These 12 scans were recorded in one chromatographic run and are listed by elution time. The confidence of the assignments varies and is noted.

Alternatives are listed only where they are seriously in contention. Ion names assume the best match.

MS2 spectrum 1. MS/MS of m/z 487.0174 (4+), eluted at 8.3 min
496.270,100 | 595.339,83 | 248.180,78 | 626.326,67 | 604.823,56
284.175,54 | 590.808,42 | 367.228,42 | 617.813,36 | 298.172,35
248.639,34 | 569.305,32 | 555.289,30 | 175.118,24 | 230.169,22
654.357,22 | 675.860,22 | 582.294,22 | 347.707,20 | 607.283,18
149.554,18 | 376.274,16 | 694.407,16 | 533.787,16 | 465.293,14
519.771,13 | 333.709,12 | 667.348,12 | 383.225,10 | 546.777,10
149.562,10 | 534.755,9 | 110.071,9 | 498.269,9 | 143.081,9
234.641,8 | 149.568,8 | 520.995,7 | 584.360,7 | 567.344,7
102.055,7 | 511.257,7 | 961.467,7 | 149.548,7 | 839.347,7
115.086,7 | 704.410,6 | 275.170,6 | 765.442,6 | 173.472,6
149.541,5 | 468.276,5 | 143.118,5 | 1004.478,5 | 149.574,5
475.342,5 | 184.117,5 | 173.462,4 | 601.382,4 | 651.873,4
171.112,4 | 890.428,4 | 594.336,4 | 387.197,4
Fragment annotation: -
Peptide call: not identified

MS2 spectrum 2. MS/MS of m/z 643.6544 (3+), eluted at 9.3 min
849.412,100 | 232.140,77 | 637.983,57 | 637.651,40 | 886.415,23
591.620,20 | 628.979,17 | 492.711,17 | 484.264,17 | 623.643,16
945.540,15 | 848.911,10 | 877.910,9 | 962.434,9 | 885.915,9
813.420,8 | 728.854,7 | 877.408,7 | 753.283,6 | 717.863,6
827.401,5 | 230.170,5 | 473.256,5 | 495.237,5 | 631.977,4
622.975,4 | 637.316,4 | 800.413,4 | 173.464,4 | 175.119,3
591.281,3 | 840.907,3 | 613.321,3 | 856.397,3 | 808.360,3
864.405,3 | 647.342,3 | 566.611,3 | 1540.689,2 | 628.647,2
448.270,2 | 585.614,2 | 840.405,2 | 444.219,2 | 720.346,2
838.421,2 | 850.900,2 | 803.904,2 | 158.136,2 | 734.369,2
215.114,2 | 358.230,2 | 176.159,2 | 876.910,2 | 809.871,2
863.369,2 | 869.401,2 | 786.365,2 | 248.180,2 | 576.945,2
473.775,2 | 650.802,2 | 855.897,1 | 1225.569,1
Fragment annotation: y1 +R = 175.12, y2 +G = 232.14, y4 +PD = 444.22, y8 = 863.37, y9 +V = 962.43, y11(2+) +K[TMT6plex]D[Cation:Na] = 728.85, y12(2+) +D = 786.37, b1 +[TMT6plex]-Q = 358.23, b2 +D = 473.26, b4(2+) +K[TMT6plex]D[Cation:Na] = 484.26, b11(2+) = 849.41, y2-NH3 = 215.11, y11-NH3(2+) = 720.35, b9-H2O(2+) = 734.37, b11-H2O(2+) = 840.41, b12-NH3(2+) = 869.40, p-H2O(3+) = 637.65, p-NH3(3+) = 637.98, intact tag = 230.17, b11-H2O(2+)+i = 840.91
Peptide call: [TMT6plex]-QDK[TMT6plex]DVSAC[Carbamidomethyl]TPDGR + a sodium ion in place of a proton (+21.982 Da) (site open) (confidence 0.90)
Protein's organism: Chaetomium thermophilum

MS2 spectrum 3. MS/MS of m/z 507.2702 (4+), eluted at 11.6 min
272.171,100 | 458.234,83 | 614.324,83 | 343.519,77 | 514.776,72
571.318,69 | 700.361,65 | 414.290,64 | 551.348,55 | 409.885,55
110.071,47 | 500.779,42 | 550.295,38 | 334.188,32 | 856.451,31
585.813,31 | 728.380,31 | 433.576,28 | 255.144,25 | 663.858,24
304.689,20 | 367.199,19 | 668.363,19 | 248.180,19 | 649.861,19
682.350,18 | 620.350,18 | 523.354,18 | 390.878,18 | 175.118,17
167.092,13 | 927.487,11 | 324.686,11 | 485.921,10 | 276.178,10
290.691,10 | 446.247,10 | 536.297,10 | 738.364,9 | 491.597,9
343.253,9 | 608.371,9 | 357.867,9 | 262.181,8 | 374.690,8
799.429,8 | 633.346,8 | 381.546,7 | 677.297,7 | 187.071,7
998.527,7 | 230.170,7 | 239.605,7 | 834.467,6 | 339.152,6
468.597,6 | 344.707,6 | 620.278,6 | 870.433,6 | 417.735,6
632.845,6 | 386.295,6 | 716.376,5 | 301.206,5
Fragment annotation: y1 +R = 175.12, y2 +P = 272.17, y4 +GE = 458.23, y5 +L = 571.32, y6 +E = 700.36, y7 +V = 799.43, y8 +G = 856.45, y9 +A = 927.49, y10 +A = 998.53, y14(2+) = 738.36, b1 +[TMT6plex]-I = 343.25, b2 +A = 414.29, b3 +H = 551.35, b3(2+) = 276.18, b6 +PEG = 834.47, b6(2+) = 417.74, b7(2+) +H[Carbamidomethyl] = 514.78, b7(3+) = 343.52, b8(2+) +A = 550.30, b8(3+) = 367.20, b9(2+) +A = 585.81, b9(3+) = 390.88, b10(2+) +G = 614.32, b10(3+) = 409.89, b11(2+) +V = 663.86, b12(2+) +E = 728.38, b12(3+) = 485.92, y2-NH3 = 255.14, y6-H2O = 682.35, a2 = 386.30, a3 = 523.35, int EG = 187.07, int PEGH[Carbamidomethyl]AA = 620.28, immonium H = 110.07, intact tag = 230.17
Peptide call: [TMT6plex]-IAHPEGH[Carbamidomethyl]AAGVELGEPR (confidence 0.40); [TMT6plex]-IAHPE[Carbamidomethyl]GHAAGVELGEPR (confidence 0.25); [TMT6plex]-IAH[Carbamidomethyl]PEGHAAGVELGEPR (confidence 0.10)
Too few site-determining ions to place the modification firmly.

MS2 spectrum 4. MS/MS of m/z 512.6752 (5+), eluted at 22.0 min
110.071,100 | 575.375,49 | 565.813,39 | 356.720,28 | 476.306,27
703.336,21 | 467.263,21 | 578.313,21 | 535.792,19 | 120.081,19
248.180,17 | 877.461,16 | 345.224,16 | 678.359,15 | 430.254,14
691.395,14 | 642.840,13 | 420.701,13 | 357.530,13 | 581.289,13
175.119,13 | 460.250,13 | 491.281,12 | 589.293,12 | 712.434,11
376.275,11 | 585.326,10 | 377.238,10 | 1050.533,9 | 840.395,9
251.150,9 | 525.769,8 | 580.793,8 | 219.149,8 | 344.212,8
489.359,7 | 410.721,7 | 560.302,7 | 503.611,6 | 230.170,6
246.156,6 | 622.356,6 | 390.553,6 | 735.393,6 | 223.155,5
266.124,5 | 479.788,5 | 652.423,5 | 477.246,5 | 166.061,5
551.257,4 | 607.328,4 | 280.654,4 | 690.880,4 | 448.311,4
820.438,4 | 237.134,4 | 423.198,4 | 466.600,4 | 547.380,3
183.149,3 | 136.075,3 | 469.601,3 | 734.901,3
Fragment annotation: y1 +R = 175.12, y2 +A = 246.16, y3 +V = 345.22, y4 +D = 460.25, y5 +E = 589.29, y6 +N = 703.34, y7 +H = 840.40, y7(2+) = 420.70, y8(2+) +L = 477.25, y9 +P = 1050.53, y9(2+) = 525.77, b1 +[TMT6plex]-F = 377.24, b2 +V = 476.31, b3 +V = 575.38, b4 +H = 712.43, b4(2+) = 356.72, b5(2+) +F = 430.25, b6(2+) +V = 479.79, b8(2+) +GD = 565.81, b9(2+) +L = 622.36, b10(2+) +H = 690.88, b11(3+) +Q = 503.61, y10-H2O(2+) = 580.79, y10-NH3(2+) = 581.29, a2 = 448.31, a3 = 547.38, int LH-CO = 223.16, int VH = 237.13, int LH = 251.15, int HQ = 266.12, int GDLH = 423.20, immonium H = 110.07, immonium F = 120.08, intact tag = 230.17
Peptide call: [TMT6plex]-FVVHFVGDLHQPLHNEDVAR picked at isotope +1 (confidence 0.99)
Calculated mass: 2557.3393 Da
Protein's organism: Chaetomium thermophilum

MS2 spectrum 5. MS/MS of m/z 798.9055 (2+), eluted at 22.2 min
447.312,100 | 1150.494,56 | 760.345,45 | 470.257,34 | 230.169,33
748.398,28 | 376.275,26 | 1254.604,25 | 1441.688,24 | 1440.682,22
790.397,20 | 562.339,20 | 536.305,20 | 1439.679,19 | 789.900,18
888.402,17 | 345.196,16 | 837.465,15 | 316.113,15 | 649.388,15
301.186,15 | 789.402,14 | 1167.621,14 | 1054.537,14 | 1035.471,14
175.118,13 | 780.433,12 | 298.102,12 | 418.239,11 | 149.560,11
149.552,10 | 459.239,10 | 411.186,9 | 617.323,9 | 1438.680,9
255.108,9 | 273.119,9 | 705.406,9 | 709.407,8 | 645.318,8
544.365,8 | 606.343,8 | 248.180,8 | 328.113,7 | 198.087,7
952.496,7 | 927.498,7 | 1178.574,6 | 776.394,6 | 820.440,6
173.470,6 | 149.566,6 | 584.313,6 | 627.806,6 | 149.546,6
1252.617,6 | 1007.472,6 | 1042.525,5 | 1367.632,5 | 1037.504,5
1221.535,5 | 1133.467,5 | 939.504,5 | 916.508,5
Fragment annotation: y1 +K[TMT6plex] = 376.28, y2 +A = 447.31, y3 +N[Deamidated] = 562.34, y4 +F = 709.41, y5 +Q = 837.47, y6 +D = 952.50, y8 +NW = 1252.62, b1 +[TMT6plex]-D = 345.20, b2 +N = 459.24, b3 +W = 645.32, b4 +D = 760.35, b5 +Q = 888.40, b6 +F = 1035.47, b7 +N[Deamidated] = 1150.49, b8 +A = 1221.54, y5-NH3 = 820.44, b7-NH3 = 1133.47, a3 = 617.32, a6 = 1007.47, p-H2O(2+) = 789.90, p-NH3(2+) = 790.40, intact tag = 230.17
Peptide call: [TMT6plex]-DNWDQFN[Deamidated]AK[TMT6plex] (confidence 0.99)
Calculated mass: 1595.7986 Da
Protein's organism: Chaetomium thermophilum

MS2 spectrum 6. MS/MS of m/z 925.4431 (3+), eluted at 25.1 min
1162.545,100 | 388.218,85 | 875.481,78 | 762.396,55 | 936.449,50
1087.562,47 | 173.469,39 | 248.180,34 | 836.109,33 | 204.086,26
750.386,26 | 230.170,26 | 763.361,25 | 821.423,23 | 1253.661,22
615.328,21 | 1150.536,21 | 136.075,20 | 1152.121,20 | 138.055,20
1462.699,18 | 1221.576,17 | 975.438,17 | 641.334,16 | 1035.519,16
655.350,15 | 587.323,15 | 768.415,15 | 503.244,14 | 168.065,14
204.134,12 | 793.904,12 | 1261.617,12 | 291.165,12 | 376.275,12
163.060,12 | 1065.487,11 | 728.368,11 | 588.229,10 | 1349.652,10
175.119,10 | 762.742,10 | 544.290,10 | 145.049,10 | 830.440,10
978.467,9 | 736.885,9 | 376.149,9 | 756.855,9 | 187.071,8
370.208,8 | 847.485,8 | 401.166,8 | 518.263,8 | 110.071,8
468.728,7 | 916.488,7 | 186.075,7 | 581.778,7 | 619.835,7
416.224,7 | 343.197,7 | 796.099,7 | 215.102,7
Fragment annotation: y1 +R = 175.12, y4 +PSG = 416.22, y6 +PQ = 641.33, y7 +S = 728.37, y9 +SY = 978.47, y10 +S = 1065.49, y11 +P = 1162.55, y11(2+) = 581.78, y12 +V = 1261.62, b3 +[TMT6plex]-EDL = 587.32, b4 +Y = 750.39, b5 +A = 821.42, b6 +D = 936.45, b7 +V = 1035.52, b8 +D = 1150.54, b9 +A = 1221.58, b10 +Q = 1349.65, int ADVD = 401.17, immonium Y = 136.08, intact tag = 230.17
Peptide call: [TMT6plex]-EDLYADVDAQYVPSSYSPQPSGR picked at isotope +1 (confidence 0.99)
Calculated mass: 2772.3082 Da
Protein's organism: Chaetomium thermophilum

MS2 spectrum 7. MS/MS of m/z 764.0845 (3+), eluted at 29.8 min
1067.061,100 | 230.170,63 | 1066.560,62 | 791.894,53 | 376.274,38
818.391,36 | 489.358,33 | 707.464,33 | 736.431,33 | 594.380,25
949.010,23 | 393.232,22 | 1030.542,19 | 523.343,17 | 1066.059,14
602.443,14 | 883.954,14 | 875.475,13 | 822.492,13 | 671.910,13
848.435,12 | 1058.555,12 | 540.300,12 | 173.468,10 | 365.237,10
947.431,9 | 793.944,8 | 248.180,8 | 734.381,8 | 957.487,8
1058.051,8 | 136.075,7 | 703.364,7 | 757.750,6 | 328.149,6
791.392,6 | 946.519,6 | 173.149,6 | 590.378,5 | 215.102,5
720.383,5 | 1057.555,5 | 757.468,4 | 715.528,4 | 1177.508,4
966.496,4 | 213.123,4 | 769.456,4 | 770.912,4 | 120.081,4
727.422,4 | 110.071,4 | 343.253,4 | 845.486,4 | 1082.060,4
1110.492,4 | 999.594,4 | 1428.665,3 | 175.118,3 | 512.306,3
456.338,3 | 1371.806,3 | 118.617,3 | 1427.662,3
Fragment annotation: y1 +K[TMT6plex] = 376.27, y2 +F = 523.34, y3 +A = 594.38, y4 +I = 707.46, y5 +D = 822.49, y6(2+) +K[TMT6plex] = 590.38, y7(2+) +Y = 671.91, y8(2+) +E = 736.43, y9(2+) +D = 793.94, y10(2+) +Y = 875.48, y11(2+) +F = 949.01, b1 +[TMT6plex]-Y = 393.23, b2 +F = 540.30, b3 +Y = 703.36, b4 +D = 818.39, b5 +E = 947.43, b6 +Y = 1110.49, b7(2+) +K[TMT6plex] = 734.38, b8(2+) +D = 791.89, b9(2+) +I = 848.44, b10(2+) +A = 883.95, b11(2+) +F = 957.49, y8-H2O(2+) = 727.42, a1 = 365.24, a2 = 512.31, p-H2O(3+) = 757.75, immonium F = 120.08, immonium Y = 136.08, intact tag = 230.17
Peptide call: [TMT6plex]-YFYDEYK[TMT6plex]DIAFK[TMT6plex] picked at isotope +1 (confidence 0.99)
Calculated mass: 2288.2338 Da
Protein's organism: Chaetomium thermophilum

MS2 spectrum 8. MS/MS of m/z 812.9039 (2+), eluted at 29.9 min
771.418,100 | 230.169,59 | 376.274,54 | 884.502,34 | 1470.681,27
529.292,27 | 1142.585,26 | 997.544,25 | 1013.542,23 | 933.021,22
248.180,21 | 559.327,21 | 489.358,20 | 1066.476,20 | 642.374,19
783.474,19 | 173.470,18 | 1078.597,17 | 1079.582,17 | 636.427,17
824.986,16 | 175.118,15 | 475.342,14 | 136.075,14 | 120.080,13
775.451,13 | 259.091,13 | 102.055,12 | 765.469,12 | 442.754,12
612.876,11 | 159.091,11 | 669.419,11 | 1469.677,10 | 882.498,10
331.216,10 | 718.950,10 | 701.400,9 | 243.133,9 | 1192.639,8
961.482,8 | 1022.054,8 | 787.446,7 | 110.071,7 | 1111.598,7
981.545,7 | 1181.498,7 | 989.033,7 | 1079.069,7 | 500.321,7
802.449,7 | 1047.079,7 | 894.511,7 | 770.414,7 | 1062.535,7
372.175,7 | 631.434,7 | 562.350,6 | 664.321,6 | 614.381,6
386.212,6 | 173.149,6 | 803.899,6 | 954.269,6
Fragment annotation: y1 +R = 175.12, y5 = 664.32, y9 = 1066.48, y10 +N[Deamidated] = 1181.50, b1 +[TMT6plex]-T = 331.22, b3 +IN[Deamidated] = 559.33, b5 +AA = 701.40, b7 +ME = 961.48, b8 +T = 1062.54, p-H2O(2+) = 803.90, immonium E = 102.06, immonium W = 159.09, intact tag = 230.17
Peptide call: [TMT6plex]-TIN[Deamidated]AAMETMWAR (confidence 0.85)
Calculated mass: 1623.7952 Da
Protein's organism: Chaetomium thermophilum

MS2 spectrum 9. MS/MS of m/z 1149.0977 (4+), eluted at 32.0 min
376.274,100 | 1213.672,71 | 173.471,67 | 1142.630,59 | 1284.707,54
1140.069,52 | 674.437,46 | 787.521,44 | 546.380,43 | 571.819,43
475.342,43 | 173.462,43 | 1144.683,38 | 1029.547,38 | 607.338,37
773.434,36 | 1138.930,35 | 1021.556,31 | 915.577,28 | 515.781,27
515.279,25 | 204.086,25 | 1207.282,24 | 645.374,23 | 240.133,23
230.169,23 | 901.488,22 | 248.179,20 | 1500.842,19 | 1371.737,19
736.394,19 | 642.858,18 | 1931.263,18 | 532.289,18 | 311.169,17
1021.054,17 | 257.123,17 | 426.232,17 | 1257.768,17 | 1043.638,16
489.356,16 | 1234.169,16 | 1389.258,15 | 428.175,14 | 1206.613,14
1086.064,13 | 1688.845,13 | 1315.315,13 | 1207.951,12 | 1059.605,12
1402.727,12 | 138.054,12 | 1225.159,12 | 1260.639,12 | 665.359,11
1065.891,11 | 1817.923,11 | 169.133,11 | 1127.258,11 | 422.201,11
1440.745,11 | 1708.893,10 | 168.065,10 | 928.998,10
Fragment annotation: y1 +K[TMT6plex] = 376.27, y2 +V = 475.34, y3 +A = 546.38, y4 +Q = 674.44, y5 +L = 787.52, y6 +Q = 915.58, y7 +Q = 1043.64, y8 +T = 1144.68, y9 +L = 1257.77, y11 +NE = 1500.84, y16(2+) = 1021.05, b3 +[TMT6plex]-NTS = 532.29, b4 +L = 645.37, b5 +Q = 773.43, b6 +Q = 901.49, b7 +Q = 1029.55, b8 +L = 1142.63, b9 +A = 1213.67, b10 +A = 1284.71, b11 +S = 1371.74, b14 +STE = 1688.85, y21-NH3(2+) = 1225.16, b12-H2O = 1440.75, int PAA = 240.13, int QQ = 257.12, int PAAA = 311.17, int PVSAA = 426.23, int PSDQ = 428.18, intact tag = 230.17, y16(2+)+i = 1021.56
Peptide call: [TMT6plex]-NTSLQQQLAASSTEQ[Deamidated]PAAAPVSAAPSDQINELTQQLQAVK[TMT6plex] (confidence 0.35); [TMT6plex]-NTSLQQQLAASSTEQPAAAPVSAAPSDQINELTQQLQAVK[TMT6plex] picked at isotope +1 (confidence 0.30); [TMT6plex]-NTSLQQQLAASSTEQPAAAPVSAAPSDQ[Deamidated]INELTQQLQAVK[TMT6plex] (confidence 0.15); [TMT6plex]-NTSLQQQLAASSTEQPAAAPVSAAPSDQIN[Deamidated]ELTQQLQAVK[TMT6plex] (confidence 0.10)
The extra dalton could be deamidation or an isotope peak.
Protein's organism: Chaetomium thermophilum

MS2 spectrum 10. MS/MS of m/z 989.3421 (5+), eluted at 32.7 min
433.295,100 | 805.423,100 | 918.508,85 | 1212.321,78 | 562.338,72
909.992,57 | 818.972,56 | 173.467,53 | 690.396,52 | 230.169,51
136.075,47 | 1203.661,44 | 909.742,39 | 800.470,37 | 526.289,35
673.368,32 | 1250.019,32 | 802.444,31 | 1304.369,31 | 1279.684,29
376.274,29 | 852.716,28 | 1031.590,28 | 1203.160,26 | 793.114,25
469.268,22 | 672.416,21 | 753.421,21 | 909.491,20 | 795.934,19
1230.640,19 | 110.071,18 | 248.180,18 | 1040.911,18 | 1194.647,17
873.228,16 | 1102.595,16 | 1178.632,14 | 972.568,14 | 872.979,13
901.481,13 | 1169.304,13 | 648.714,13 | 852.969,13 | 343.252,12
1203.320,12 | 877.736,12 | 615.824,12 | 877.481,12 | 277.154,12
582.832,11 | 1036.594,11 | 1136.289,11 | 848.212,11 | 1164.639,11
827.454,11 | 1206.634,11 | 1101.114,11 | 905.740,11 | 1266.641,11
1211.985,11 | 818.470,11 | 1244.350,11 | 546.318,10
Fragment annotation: y1 +K[TMT6plex] = 376.27, y2 +G = 433.30, y3 +E = 562.34, y4 +Q = 690.40, y5 +D = 805.42, y6 +L = 918.51, y7 +I = 1031.59, y8 +Y = 1194.65, b1 +[TMT6plex]-I = 343.25, b4 +VTE = 672.42, b5 +Q = 800.47, b6(2+) +H = 469.27, b7(2+) +N = 526.29, b8(2+) +I = 582.83, b9 +D = 1279.68, b10(2+) +K[TMT6plex] = 818.97, b10(3+) = 546.32, b13(2+) +PPI = 972.57, b13(3+) = 648.71, b14(2+) +Q = 1036.59, b15(2+) +E = 1101.11, b16(3+) +G = 753.42, b17(2+) +F = 1203.16, b17(3+) = 802.44, b22(3+) = 1102.60, b23(3+) +T = 1136.29, b24(3+) +V = 1169.30, b25(3+) +E = 1212.32, b26(3+) +I = 1250.02, b27(3+) +Y = 1304.37, y4-NH3 = 673.37, y6-NH3 = 901.48, int IY = 277.15, immonium H = 110.07, immonium Y = 136.08, intact tag = 230.17, b17(2+)+i = 1203.66
Peptide call: [TMT6plex]-IVTEQHNIDK[TMT6plex]PPIQEGFPMK[TMT6plex]EWTVEIYILDQEGK[TMT6plex] picked at isotope +1 (confidence 0.99)
Calculated mass: 4940.6809 Da
Protein's organism: Chaetomium thermophilum

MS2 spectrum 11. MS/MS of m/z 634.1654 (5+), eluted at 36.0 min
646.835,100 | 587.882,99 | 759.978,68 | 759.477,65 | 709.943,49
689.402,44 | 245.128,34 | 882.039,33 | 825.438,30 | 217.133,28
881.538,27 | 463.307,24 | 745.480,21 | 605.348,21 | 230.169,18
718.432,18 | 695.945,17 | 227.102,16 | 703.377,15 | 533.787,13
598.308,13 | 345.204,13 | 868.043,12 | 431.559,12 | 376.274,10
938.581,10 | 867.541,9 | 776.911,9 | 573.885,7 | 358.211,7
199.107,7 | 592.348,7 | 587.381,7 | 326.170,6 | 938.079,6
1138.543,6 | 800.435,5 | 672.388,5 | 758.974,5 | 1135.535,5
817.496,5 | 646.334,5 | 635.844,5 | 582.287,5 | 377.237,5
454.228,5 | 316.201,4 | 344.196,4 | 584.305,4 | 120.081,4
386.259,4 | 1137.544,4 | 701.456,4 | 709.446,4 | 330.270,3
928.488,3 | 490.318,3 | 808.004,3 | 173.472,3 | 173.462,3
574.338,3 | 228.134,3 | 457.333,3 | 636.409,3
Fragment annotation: y1 +K[TMT6plex] = 376.27, y2 +S = 463.31, y3 +E = 592.35, y4 +P = 689.40, y4(2+) = 345.20, y8(2+) = 598.31, y9(2+) +P = 646.84, y10(2+) +L = 703.38, y11(2+) +F = 776.91, y12(2+) +P = 825.44, b1 +[TMT6plex]-F = 377.24, b2 +L = 490.32, b3 +D = 605.35, b4 +L = 718.43, b5 +V = 817.50, b6(2+) +K[TMT6plex] = 587.88, b7(2+) +P = 636.41, b8(2+) +F = 709.94, b9(2+) +V = 759.48, b10(2+) +P = 808.00, b11(2+) +F = 881.54, b12(2+) +L = 938.08, y3-H2O = 574.34, y5-NH3 = 800.44, y6-NH3 = 928.49, int PE-CO = 199.11, int PF-CO = 217.13, int PE = 227.10, int VQ = 228.13, int PF = 245.13, int PFV = 344.20, int PFL = 358.21, int VK[TMT6plex] = 457.33, int VK[TMT6plex]PF = 701.46, immonium F = 120.08, intact tag = 230.17, b9(2+)+i = 759.98, b11(2+)+i = 882.04, b12(2+)+i = 938.58
Peptide call: [TMT6plex]-FLDLVK[TMT6plex]PFVPFLPEVQQPESK[TMT6plex] with a sodium ion in place of a proton (+21.982 Da) (unlocalised) (confidence 0.90)
Protein's organism: Chaetomium thermophilum

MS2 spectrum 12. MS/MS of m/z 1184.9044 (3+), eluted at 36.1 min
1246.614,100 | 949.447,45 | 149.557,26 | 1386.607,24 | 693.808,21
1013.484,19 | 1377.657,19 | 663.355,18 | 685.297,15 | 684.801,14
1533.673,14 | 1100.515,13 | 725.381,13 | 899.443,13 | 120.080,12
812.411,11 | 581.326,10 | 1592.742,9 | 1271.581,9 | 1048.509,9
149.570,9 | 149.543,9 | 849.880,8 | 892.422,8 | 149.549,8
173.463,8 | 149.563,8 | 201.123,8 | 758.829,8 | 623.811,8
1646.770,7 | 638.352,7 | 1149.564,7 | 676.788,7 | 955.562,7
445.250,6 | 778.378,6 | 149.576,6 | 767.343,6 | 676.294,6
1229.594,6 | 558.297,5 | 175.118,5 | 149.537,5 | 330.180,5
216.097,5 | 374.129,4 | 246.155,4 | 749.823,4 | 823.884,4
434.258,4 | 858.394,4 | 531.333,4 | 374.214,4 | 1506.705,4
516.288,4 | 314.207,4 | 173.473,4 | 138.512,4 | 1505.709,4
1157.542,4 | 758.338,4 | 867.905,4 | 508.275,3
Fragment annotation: y1 +R = 175.12, y2 +A = 246.16, y3 +Q = 374.21, y4 +A = 445.25, y5 +A = 516.29, y6 +F = 663.36, y7 +D = 778.38, y8 +N = 892.42, y9 +G = 949.45, y10 +V = 1048.51, y11 +T = 1149.56, y12 +P = 1246.61, y12(2+) = 623.81, y13 +M = 1377.66, y14 +Q = 1505.71, y15 +S = 1592.74, b2 +[TMT6plex]-GF = 434.26, b3 +F = 581.33, b4 +G = 638.35, b5 +S = 725.38, b6 +S = 812.41, b7 +S = 899.44, b8 +N = 1013.48, b9 +S = 1100.52, b10 +G = 1157.54, b11 +N = 1271.58, b12 +D = 1386.61, b13 +F = 1533.67, b14 +I = 1646.77, y12-NH3 = 1229.59, int IS = 201.12, int SQ = 216.10, int ISL = 314.21, int SGND = 374.13, immonium F = 120.08, y14+i = 1506.71
Peptide call: [TMT6plex]-GFFGSSSNSGNDFISLLSQMPTVGNDFAAQAR picked at isotope +1 (confidence 0.99)
Calculated mass: 3550.6990 Da
Protein's organism: Chaetomium thermophilum

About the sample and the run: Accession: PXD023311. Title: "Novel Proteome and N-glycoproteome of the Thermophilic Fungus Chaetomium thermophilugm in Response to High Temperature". Sample: Thermochaetoides thermophila. Mycelium ground in liquid nitrogen, phenol extraction, trypsin digestion, TMT-10plex labelling, high-pH reversed-phase fractionation; HILIC glycopeptide enrichment with PNGase F deglycosylation; nanoLC-MS/MS data-dependent acquisition on Orbitrap. Conditions of this sample: strain: CGMCC 3.17990; material: mycelium; medium: CCM medium; time: 3 days growth; temperature: 30, 50 and 55 °C mixed in one TMT set; fraction: 7. Digestion enzyme: trypsin. Data were collected with HCD fragmentation on Q Exactive Plus.